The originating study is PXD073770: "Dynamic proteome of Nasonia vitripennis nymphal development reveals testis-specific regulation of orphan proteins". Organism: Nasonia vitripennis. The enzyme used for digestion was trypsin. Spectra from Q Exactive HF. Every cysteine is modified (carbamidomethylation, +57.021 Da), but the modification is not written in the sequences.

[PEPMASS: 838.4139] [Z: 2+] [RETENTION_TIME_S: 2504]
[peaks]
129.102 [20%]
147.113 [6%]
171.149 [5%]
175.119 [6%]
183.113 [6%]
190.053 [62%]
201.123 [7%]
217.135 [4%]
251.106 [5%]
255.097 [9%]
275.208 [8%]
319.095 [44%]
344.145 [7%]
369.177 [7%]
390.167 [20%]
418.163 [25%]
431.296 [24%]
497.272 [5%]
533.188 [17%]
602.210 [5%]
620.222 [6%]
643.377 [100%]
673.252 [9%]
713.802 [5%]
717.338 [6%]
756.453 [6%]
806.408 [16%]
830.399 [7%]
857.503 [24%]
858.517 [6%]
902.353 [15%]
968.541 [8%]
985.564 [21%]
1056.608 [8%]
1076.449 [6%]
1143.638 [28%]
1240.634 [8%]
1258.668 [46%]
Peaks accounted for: y1-H2O (129.102), y1 (147.113), b1 (190.053), b2-CH4SO (255.097), y2 (275.208), b2 (319.095), int(EVD) (344.145), int(PDGV) (369.177), a3 (390.167), b3 (418.163), y4 (431.296), int(PDGVK) (497.272), b4 (533.188), b5-H2O (602.210), b5 (620.222), y6 (643.377), b6-H2O (673.252), y7 (756.453), y8 (857.503), b8-H2O (902.353), y9-NH3 (968.541), y9 (985.564), y10 (1056.608), y11 (1143.638), y12-H2O (1240.634), y12 (1258.668)
Possible sequences:
* [+42.0106]-M[+15.9949]EVDSAQTIPDGVKK [confident]
Calculated monoisotopic mass: 1674.8135 Da; Bond coverage: 12 of 14; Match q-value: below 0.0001; Taxon: Nasonia vitripennis; Precursor neutral mass: 1674.813 Da; Residues the ladder does not order: P10-D11, G12-V13